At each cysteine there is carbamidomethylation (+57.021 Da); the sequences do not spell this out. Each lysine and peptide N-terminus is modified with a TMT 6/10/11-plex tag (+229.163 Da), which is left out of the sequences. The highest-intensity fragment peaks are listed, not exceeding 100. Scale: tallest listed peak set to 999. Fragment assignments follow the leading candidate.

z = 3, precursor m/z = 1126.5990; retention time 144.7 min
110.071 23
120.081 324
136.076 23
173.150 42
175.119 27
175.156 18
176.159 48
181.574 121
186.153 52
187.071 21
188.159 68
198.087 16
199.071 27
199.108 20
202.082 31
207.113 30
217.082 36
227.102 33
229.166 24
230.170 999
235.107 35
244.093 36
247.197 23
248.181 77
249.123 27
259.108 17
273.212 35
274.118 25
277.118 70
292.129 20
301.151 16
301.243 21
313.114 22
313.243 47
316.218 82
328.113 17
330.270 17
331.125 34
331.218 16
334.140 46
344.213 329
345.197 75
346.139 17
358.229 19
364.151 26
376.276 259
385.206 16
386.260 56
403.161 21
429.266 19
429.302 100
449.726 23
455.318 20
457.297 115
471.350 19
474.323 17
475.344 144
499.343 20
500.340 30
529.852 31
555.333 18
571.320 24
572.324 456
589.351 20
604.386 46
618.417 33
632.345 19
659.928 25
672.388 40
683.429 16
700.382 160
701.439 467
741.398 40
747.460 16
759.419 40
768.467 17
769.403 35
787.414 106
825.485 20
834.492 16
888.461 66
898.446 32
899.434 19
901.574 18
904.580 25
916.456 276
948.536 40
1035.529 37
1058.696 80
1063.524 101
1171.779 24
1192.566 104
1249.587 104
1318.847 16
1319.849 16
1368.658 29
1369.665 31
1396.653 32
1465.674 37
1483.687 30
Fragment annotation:
mz,ion
376.276,y1
475.344,y2
604.386,y3
701.439,y4
1058.696,y5
529.852,y5^2
1171.779,y6
1318.847,y7
659.928,y7^2
344.213,b1
457.297,b2
572.324,b3
700.382,b4
787.414,b5
916.456,b6
1063.524,b7
1192.566,b8
1249.587,b9
1396.653,b10
1483.687,b11
683.429,y4-H2O
769.403,b5-H2O
898.446,b6-H2O
899.434,b6-NH3
1465.674,b11-H2O
316.218,a1
429.302,a2
672.388,a4
759.419,a5
888.461,a6
1035.529,a7
1368.658,a10
187.071,EG internal
199.071,SE-H2O internal
199.108,PE-CO internal
202.082,NS internal
207.113,FS-CO internal
217.082,SE internal
227.102,PE internal
235.107,FS internal
244.093,DQ internal
249.123,EF-CO internal
259.108,EF-H2O internal
274.118,GFS-H2O internal
277.118,EF internal
292.129,GFS internal
301.151,VNS internal
313.114,DQS-H2O internal
331.125,DQS internal
334.140,FEG internal
346.139,SEF-H2O internal
364.151,SEF internal
455.318,KP internal
471.350,LK internal
618.417,FLK internal
747.460,EFLK internal
120.081,F immonium
230.170,tag ion
1319.849,y7 iso1
1369.665,a10 iso1
First choice: NIDQSEFEGFSFVNSEFLKPEVK [0.99]
Modifications: only the fixed ones; Precursor mass error: -1.4 ppm; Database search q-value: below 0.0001; Source protein: Isoform Beta-II of Protein kinase C beta type (Prkcb, P68404-2); Organism: Mus musculus; Measured neutral mass: 3376.775 Da

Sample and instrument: Material from Mus musculus was analysed. Recorded for this sample: strain: C57BL/6J background; material: hippocampus; time: postnatal day 20; extract: total proteome (phospho-enrichment flow-through), high-pH reversed-phase fraction; tmt mix: 5 control and 5 Ndr1/2 double knockout hippocampi; fraction: high-pH fraction 4. Proteins were digested with trypsin. The measurements used Orbitrap Eclipse as the mass spectrometer and HCD for fragmentation.